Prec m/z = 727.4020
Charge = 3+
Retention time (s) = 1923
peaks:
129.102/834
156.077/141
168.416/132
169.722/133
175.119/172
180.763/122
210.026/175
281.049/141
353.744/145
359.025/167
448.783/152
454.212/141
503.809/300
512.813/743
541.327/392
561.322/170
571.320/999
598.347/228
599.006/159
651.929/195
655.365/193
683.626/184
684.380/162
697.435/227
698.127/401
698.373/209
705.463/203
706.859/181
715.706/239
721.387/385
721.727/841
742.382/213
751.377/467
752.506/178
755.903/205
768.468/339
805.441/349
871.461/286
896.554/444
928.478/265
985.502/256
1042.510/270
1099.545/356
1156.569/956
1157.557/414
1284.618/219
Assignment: KRGEIIAKQGGGGGGGSVPGIER
P(correct): 0.99
Modifications: none | Elemental formula: C91H158N32O30 | Calculated mass: 2179.1822 Da | Precursor mass error: +0.9 ppm | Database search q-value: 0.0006 | Protein match: Heterogeneous nuclear ribonucleoprotein M (HNRNPM, P52272) | Location: 381-403 | Precursor neutral mass: 2179.184 Da | Termini: one end was not made by the enzyme | Order taken from the database: K1-I6, G15-S17, P19-E22
Fragment matches: 175.119 -> y1 | 448.783 -> b8²⁺ | 503.809 -> b9-H2O²⁺ | 512.813 -> b9²⁺ | 541.327 -> b10²⁺ | 561.322 -> b11-NH3²⁺ | 571.320 -> y5 | 598.347 -> b12²⁺ | 655.365 -> b14²⁺ | 697.435 -> b6 | 706.859 -> y16²⁺ | 721.387 -> precursor-H2O³⁺ | 721.727 -> precursor-NH3³⁺ | 742.382 -> y17²⁺ | 755.903 -> b17²⁺ | 768.468 -> b7 | 805.441 -> b18²⁺ | 871.461 -> y9 | 896.554 -> b8 | 928.478 -> y10 | 985.502 -> y11 | 1042.510 -> y12 | 1099.545 -> y13 | 1156.569 -> y14 | 1284.618 -> y15

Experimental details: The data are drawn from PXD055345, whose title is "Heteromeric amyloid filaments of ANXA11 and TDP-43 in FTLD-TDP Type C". The material is from Homo sapiens. Sample conditions: material: prefrontal cortex, sarkosyl-insoluble filament extract; clinical group: FTLD-TDP type C; extract: sarkosyl-insoluble, chymotrypsin digest; fraction: 4. The enzyme used for digestion was chymotrypsin. Data were collected with HCD fragmentation on Q Exactive Plus.